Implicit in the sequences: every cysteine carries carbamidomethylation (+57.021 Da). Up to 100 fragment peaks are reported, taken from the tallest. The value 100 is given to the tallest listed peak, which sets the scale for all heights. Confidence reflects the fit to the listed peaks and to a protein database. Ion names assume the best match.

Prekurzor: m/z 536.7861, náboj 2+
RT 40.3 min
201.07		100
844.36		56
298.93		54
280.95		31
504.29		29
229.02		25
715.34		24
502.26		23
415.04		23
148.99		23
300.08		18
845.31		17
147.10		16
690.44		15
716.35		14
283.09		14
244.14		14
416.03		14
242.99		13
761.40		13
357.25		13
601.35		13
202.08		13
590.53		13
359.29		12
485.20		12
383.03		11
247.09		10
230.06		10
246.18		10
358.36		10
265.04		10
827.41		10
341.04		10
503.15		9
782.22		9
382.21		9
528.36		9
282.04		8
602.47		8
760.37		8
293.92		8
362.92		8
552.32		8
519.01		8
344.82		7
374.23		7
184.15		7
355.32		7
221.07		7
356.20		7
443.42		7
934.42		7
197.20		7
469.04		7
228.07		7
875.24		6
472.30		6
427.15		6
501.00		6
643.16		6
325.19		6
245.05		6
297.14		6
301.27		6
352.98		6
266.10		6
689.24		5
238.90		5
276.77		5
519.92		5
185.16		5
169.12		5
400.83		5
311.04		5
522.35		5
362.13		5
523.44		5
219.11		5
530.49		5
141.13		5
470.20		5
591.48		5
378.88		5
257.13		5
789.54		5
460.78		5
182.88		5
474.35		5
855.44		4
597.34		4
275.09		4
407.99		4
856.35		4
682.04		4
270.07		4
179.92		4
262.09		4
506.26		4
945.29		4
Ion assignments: 147.10 y1; 246.18 y2; 374.23 y3; 502.26 y4; 601.35 y5; 715.34 y6; 844.36 y7; 229.02 b2; 472.30 b4; 485.20 y4-NH3; 201.07 a2; 827.41 b7 or y7-NH3; 503.15 y4 iso1; 716.35 y6 iso1; 845.31 y7 iso1
Best hit: DLENVQQVK
ID confidence: secure
Chemical formula: C45H77N13O17
Theoretical neutral mass: 1071.5560 Da
Intensity explained: 32%
Cleavages seen: 7 of 8
Protein's organism: Filifactor alocis

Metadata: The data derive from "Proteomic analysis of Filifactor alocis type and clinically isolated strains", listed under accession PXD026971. The biological source of the sample is Filifactor alocis. Conditions of this sample: material: cells; medium: fastidious anaerobe agar; time: 3 days; extract: tryptic digest (PreOmics iST). Proteolysis: trypsin. Data were collected with HCD fragmentation on Orbitrap Fusion. Low-resolution MS/MS; allow 0.5 m/z on fragment masses.